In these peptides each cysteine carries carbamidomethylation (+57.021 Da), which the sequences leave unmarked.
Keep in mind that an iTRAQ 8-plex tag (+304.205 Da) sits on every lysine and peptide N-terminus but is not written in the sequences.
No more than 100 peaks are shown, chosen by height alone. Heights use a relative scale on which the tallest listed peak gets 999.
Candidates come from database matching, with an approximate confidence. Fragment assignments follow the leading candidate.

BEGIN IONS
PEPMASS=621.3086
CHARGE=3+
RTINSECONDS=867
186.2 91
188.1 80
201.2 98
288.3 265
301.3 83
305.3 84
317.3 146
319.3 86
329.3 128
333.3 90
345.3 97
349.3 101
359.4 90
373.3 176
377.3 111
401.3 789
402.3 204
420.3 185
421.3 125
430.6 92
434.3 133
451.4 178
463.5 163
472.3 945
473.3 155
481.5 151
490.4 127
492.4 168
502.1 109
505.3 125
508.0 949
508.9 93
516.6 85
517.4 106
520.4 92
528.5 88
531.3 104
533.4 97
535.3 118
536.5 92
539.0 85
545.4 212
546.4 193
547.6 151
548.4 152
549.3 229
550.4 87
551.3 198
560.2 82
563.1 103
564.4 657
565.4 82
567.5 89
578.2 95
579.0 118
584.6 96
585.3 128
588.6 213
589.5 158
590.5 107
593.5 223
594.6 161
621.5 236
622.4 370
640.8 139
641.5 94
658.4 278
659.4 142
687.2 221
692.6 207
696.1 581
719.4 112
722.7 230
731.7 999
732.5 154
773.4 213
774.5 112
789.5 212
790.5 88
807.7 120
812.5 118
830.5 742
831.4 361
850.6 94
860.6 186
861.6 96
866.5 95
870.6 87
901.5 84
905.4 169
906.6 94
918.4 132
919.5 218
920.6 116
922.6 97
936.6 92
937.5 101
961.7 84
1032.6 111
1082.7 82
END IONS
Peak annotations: 731.7: b(14)++, 508.0: b(9)-H2O++, 472.3: y(4), 401.3: y(3), 830.5: y(8), 564.4: b(3), 696.1: b(13)++, 831.4: y(8) M+1, 658.4: y(6), 773.4: y(7), 789.5: b(6), 545.4: b(10)++, 402.3: y(3) M+1, 860.6: b(7), 451.4: y(9)++, 473.3: y(4) M+1, 481.5: b(8)++, 659.4: y(6) M+1, 774.5: y(7) M+1, 1032.6: b(9), 502.1: y(10)++, 861.6: b(7) M+1, 790.5: b(6) M+1, 901.5: y(9), 961.7: b(8), 565.4: b(3) M+1
Assignment: TGTPGAATAGDGEAPER [0.99]
PTMs: only the fixed ones; Formula: C69[13C]7H124N23[15N]O30; Theoretical neutral mass: 1860.9120 Da; Intensity explained: 47%; Bonds covered: 9 of 16; Observed mass: 1860.904 Da

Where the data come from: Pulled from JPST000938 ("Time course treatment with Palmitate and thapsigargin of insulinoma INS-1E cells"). The sample comes from Rattus rattus. Sample conditions: material: INS-1E insulinoma cells; strain: INS-1E. The peptides result from digestion with trypsin. Peptides were fragmented with CID and the spectra were recorded on LTQ Orbitrap Velos. MS2 resolution: low (0.5 m/z tolerance).